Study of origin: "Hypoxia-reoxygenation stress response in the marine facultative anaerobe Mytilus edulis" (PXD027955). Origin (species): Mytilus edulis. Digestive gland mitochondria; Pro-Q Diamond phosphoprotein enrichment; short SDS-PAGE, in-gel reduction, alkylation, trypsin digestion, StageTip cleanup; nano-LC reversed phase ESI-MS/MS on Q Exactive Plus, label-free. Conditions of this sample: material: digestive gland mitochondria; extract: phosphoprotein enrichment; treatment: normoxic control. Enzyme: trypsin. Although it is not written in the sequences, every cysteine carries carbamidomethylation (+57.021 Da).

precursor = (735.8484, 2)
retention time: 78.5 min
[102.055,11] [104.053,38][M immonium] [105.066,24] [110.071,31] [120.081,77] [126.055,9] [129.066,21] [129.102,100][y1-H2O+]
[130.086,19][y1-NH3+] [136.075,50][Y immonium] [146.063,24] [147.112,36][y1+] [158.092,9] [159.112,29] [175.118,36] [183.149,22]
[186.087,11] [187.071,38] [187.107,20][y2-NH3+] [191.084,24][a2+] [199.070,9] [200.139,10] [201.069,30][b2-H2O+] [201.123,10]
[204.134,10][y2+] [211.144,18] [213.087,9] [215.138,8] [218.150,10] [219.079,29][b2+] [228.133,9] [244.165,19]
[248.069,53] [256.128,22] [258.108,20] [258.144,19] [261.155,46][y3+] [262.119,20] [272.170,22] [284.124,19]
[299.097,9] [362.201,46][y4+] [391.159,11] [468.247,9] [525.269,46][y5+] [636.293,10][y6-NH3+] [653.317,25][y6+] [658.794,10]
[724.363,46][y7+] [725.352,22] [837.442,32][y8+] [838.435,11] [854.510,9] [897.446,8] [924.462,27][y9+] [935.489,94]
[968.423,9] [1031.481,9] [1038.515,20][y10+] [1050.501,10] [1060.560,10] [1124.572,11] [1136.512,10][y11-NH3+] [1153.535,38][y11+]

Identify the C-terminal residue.
Lysine, K.

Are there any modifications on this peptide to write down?
No modification to report.

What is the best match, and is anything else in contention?
MSVDNSLAQYTGGK
Certainty: 0.99

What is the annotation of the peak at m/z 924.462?
Ion y9+ is the peak at m/z 924.462: the last 9 residues (SLAQYTGGK), charge 1+.

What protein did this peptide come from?
Mitochondrial-processing peptidase subunit alpha (MEDL_49388, A0A8S3U0A7), residues 292 to 305.

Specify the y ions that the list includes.
y1, y2, y3, y4, y5, y6, y7, y8, y9, y10 and y11.